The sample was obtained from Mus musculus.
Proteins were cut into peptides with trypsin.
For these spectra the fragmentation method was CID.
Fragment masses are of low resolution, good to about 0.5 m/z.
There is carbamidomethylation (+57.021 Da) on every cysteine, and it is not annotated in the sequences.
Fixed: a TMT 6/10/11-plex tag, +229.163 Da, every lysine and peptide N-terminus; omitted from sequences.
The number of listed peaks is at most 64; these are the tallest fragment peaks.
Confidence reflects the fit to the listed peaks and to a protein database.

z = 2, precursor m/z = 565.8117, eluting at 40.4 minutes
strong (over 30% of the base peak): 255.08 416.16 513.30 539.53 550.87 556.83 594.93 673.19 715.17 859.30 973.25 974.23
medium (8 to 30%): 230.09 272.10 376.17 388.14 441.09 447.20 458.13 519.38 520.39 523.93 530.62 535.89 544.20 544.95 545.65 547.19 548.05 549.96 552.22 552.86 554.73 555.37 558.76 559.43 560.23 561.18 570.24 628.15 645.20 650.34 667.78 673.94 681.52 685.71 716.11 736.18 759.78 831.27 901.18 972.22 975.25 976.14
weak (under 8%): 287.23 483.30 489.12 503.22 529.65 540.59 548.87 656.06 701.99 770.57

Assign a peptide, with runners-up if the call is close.
GESGIWPR
Confidence: 99%

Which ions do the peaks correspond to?
- 272.10: y2
- 287.23: b1
- 388.14: a2
- 416.16: b2
- 441.09: y3-NH3
- 458.13: y3
- 503.22: b3
- 556.83: precursor-H2O^2
- 560.23: b4
- 628.15: y5
- 673.19: b5
- 715.17: y6
- 716.11: y6 M+1
- 859.30: b6

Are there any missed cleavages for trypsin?
No missed sites.